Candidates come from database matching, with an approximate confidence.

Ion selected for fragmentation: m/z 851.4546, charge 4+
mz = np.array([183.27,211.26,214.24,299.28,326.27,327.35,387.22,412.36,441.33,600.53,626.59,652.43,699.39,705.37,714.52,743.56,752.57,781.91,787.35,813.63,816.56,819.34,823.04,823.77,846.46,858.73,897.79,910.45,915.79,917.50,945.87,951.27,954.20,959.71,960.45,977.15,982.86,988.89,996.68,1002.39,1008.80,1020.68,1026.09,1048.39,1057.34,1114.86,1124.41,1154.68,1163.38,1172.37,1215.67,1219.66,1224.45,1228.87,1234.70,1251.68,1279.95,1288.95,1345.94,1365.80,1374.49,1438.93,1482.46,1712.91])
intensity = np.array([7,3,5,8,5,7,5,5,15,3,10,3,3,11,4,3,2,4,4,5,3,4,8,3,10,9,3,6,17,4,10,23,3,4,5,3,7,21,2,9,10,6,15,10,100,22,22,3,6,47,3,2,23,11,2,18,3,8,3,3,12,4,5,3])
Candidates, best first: {"GVGIISEGNETVEDIAARLNIPVNQVNPREAK": "near certain"}
Molecular formula: C145H244N44O50; Monoisotopic mass: 3401.7903 Da; Explained intensity: 48%; From protein: Sodium/potassium-transporting ATPase subunit alpha (LOC110081459, A0ABM5F4D5); Residues: 634-665; Taxon: Pogona vitticeps
What each peak is:
  600.53 y5
  714.52 y6
  813.63 y7
  1154.68 y10
  1251.68 y11
  626.59 y11++
  945.87 y17++
  1002.39 y18++
  1124.41 y20++
  1224.45 y22++
  816.56 y22+++
  1288.95 y23++
  1374.49 y25++
  1438.93 y26++
  959.71 y26+++
  1482.46 y27++
  988.89 y27+++
  214.24 b3
  327.35 b4
  1057.34 b11
  1234.70 y11-NH3
  299.28 a4
  412.36 a5

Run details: Species sampled: Pogona vitticeps. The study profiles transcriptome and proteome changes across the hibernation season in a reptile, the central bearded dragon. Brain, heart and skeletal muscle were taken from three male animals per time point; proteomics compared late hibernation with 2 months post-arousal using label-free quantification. Protease used: trypsin. Note that the instrument was Orbitrap Fusion Lumos. Fragments were measured at unit resolution, so match them within 0.5 m/z.